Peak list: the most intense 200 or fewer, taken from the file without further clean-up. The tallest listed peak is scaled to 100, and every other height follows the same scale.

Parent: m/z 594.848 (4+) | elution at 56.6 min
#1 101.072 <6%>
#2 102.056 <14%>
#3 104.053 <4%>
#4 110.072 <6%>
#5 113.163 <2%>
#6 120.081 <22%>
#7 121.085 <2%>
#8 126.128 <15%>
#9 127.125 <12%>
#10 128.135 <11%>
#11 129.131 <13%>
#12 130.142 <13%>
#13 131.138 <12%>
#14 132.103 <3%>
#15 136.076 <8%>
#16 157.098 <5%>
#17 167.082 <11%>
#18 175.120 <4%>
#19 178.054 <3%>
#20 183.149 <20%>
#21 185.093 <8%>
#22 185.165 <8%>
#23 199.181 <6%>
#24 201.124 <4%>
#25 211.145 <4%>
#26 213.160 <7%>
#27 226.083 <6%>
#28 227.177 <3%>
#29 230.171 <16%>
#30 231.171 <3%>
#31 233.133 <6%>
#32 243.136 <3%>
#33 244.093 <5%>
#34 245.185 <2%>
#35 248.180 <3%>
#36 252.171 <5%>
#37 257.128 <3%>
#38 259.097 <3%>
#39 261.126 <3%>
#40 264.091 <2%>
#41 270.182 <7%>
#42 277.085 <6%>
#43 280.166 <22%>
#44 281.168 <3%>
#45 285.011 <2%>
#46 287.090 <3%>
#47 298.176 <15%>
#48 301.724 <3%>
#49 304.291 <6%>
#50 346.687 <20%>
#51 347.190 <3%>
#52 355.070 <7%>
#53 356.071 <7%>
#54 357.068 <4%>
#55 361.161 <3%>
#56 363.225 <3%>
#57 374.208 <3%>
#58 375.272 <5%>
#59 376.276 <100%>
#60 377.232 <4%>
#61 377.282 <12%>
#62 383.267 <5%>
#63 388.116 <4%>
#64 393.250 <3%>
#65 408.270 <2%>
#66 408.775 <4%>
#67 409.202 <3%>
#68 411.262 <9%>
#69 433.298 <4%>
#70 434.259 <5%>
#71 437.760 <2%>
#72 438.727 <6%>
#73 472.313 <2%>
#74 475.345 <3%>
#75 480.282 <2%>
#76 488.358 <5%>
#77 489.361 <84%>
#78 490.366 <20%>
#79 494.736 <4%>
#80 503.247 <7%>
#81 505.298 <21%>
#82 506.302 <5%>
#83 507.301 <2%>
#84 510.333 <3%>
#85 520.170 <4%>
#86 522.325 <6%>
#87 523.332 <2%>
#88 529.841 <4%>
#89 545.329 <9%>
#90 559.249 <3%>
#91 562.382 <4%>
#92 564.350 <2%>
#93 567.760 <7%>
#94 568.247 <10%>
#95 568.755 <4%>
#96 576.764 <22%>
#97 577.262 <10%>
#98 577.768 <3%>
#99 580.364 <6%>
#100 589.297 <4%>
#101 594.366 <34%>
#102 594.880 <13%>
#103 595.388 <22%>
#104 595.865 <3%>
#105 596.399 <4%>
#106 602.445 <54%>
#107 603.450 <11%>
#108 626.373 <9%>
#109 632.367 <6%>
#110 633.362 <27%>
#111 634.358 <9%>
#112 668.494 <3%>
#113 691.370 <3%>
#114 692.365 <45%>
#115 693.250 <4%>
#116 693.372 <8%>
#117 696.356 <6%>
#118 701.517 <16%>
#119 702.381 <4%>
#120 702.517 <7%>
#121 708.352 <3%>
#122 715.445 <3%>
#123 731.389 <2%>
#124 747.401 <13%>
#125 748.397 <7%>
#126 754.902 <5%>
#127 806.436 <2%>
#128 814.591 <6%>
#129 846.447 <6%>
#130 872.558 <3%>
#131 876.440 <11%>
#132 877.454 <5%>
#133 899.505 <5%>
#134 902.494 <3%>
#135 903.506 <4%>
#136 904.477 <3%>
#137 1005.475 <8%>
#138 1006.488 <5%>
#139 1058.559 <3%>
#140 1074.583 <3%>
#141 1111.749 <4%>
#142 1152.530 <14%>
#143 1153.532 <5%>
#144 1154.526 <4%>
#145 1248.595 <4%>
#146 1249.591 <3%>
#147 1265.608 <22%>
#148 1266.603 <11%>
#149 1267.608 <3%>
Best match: [+229.1629]-FGAQNEEM[+15.9949]LPSILVLLK[+229.1629] 99%
Elemental formula: C103[13C]8H184N22[15N]2O30S | Intensity explained: 61% | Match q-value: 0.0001 | Protein match: Coatomer subunit gamma-1 (Copg1, Q4AEF8) | Location: 498-514
Assignments:
Q immonium: 101.072
E immonium: 102.056
M immonium: 104.053
F immonium: 120.081
F immonium M+1: 121.085
reporter: 126.128
reporter: 127.125
reporter: 128.135
reporter: 129.131
reporter: 130.142
reporter: 131.138
PS-CO internal: 157.098
PS-H2O internal: 167.082
LP-CO internal: 183.149
PS internal: 185.093
LV-CO internal: 185.165
IL-CO internal: 199.181
SI internal: 201.124
LP internal: 211.145
LV internal: 213.160
NE-H2O internal: 226.083
IL internal: 227.177
intact tag: 230.171
intact tag M+1: 231.171
M[+15.9949]L-CO internal: 233.133
NE internal: 244.093
y2++: 245.185
M[+15.9949]L internal: 261.126
EM[+15.9949] internal: 277.085
LPS-H2O internal: 280.166
LPS-H2O internal M+1: 281.168
LPS internal: 298.176
y3++: 301.724
y1: 376.276
b1: 377.232
y1 M+1: 377.282
LPSI internal: 411.262
b2: 434.259
y2: 489.361
y2 M+1: 490.366
b3: 505.298
b3 M+1: 506.302
b3 M+2: 507.301
PSILV internal: 510.333
NEEM[+15.9949] internal: 520.170
y3: 602.445
y3 M+1: 603.450
b4: 633.362
y4: 701.517
y4 M+1: 702.517
b5: 747.401
b5 M+1: 748.397
y5: 814.591
b6: 876.440
b7: 1005.475
y8: 1111.749
b8: 1152.530
b8 M+1: 1153.532
b8 M+2: 1154.526
b9-NH3: 1248.595
b9-NH3 M+1: 1249.591
b9: 1265.608
b9 M+1: 1266.603
b9 M+2: 1267.608

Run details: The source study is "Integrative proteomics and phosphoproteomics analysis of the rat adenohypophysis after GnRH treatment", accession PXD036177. The sample was prepared from Rattus norvegicus. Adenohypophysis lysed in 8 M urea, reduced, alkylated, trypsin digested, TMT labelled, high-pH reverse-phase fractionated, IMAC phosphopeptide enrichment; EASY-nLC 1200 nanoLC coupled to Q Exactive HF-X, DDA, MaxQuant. Recorded for this sample: material: adenohypophysis; multiplexed conditions: negative control and GnRH (gonadorelin) treated. Cleaved with trypsin. The peptide ions were fragmented by HCD.